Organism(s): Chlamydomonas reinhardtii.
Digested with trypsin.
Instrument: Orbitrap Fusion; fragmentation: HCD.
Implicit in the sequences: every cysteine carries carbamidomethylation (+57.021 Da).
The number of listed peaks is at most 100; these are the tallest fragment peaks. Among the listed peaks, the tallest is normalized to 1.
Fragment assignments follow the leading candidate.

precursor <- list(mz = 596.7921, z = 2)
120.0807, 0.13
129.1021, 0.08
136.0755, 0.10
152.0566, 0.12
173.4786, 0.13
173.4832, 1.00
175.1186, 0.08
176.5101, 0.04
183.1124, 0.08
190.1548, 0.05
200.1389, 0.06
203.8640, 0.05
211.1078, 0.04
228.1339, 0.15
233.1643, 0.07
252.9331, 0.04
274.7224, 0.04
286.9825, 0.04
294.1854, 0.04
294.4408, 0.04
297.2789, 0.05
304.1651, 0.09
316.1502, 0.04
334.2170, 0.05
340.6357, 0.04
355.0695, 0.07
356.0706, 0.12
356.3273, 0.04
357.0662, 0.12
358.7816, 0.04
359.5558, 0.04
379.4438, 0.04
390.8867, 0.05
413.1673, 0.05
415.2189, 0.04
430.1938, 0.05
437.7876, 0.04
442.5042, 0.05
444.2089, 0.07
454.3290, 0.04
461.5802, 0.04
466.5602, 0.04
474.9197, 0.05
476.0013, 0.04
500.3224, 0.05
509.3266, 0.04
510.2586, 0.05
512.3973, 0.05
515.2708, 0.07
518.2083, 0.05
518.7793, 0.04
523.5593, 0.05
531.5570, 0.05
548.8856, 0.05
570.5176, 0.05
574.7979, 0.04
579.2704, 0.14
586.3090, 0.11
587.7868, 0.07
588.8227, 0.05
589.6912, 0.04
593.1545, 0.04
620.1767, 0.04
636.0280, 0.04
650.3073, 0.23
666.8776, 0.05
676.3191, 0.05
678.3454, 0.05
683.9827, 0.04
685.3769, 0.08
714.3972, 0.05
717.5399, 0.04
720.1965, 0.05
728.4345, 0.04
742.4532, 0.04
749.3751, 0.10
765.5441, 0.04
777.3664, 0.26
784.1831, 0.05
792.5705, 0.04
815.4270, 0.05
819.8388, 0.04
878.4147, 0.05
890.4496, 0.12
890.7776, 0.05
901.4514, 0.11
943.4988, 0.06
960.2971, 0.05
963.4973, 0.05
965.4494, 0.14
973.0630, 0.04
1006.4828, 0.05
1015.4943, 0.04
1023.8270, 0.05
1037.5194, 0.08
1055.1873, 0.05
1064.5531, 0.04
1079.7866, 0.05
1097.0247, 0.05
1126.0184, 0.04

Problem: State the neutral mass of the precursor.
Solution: Applying (m/z − 1.00728) × 2 yields 1191.570 Da.

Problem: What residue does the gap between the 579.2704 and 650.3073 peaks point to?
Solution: The peaks are 71.0369 apart, matching alanine (A) with residue mass 71.0371.

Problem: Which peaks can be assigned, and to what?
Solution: 650.3073 = y5 | 228.1339 = b2 | 579.2704 = y4 | 965.4494 = y8 | 586.3090 = y5-64 | 901.4514 = y8-64 | 749.3751 = y6 | 685.3769 = y6-64 | 175.1186 = y1 | 515.2708 = y4-64 | 444.2089 = b4 | 587.7868 = precursor-18(2+) | 200.1389 = a2 | 878.4147 = y7 | 211.1078 = b2-17 | 1015.4943 = y9-64

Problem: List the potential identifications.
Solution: LNSEVAAWM(+15.99)R
Conf.: 99%
Other contenders: none close
Probably co-isolated: GVFLTCQAAAR [z=2] - 304.1651 = b3 | 676.3191 = y6 | 777.3664 = y7 | 890.4496 = y8 | 1037.5194 = y9